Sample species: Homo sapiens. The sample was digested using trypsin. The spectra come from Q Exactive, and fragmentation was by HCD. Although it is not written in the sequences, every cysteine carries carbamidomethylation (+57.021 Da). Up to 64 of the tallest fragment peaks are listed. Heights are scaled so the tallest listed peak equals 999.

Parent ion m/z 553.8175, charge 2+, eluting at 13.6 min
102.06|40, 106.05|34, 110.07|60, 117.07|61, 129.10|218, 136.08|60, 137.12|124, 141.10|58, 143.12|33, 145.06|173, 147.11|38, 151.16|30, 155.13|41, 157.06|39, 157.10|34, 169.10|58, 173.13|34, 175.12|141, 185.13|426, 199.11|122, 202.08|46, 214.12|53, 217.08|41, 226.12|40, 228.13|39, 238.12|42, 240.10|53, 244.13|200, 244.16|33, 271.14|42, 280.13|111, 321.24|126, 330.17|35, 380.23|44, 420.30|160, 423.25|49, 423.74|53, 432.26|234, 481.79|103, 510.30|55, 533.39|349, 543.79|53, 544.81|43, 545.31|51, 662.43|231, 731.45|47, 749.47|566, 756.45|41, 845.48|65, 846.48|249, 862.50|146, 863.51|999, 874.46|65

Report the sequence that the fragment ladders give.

The precursor, m/z 553.8175 with charge state 2+, has neutral mass 1105.620 Da.

Beginning at water plus a proton (19.018), read the y ions from the C-terminus:
y1 185.13: +166.11 = R(+10.01)
y2 321.24: +136.11 = K(+8.01)
y3 420.30: +99.06 = V
y4 533.39: +113.09 = L/I
y5 662.43: +129.04 = E
y6 749.47: +87.04 = S
y7 863.51: +114.04 = N
MH+ exceeds the last y ion by 243.12, corresponding to maybe D + K, or G + W, or R + S; order not shown

b ions: N-terminus first, starting mass one proton (1.007):
b2 145.06: +144.05 = maybe G + S; order not shown
b3 244.13: +99.07 = V

What the steps support is (144.05 Da)VNSELVK[+8.0142]R[+10.0083]; they leave the rest open. L is written for L/I.

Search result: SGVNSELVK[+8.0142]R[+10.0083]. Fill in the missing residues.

144.05 = SG (calculated 144.053)
Whole peptide: calculated 1105.621 Da, measured 1105.620.

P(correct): 0.99
Interpreted peaks: 185.13: y1 +R[+10.0083], 321.24: y2 +K[+8.0142], 420.30: y3 +V, 533.39: y4 +L, 662.43: y5 +E, 749.47: y6 +S, 863.51: y7 +N, 432.26: y7^2, 481.79: y8^2 +V, 510.30: y9^2 +G, 145.06: b2 +SG, 244.13: b3 +V, 731.45: y6-H2O, 846.48: y7-NH3, 423.25: y7-H2O^2, 423.74: y7-NH3^2, 226.12: b3-H2O, 117.07: a2, 544.81: prec-H2O^2, 545.31: prec-NH3^2, 129.10: GV-CO internal, 157.10: GV internal, 202.08: NS internal, 214.12: VN internal, 217.08: SE internal, 271.14: GVN internal, 330.17: SEL internal, 102.06: imm. E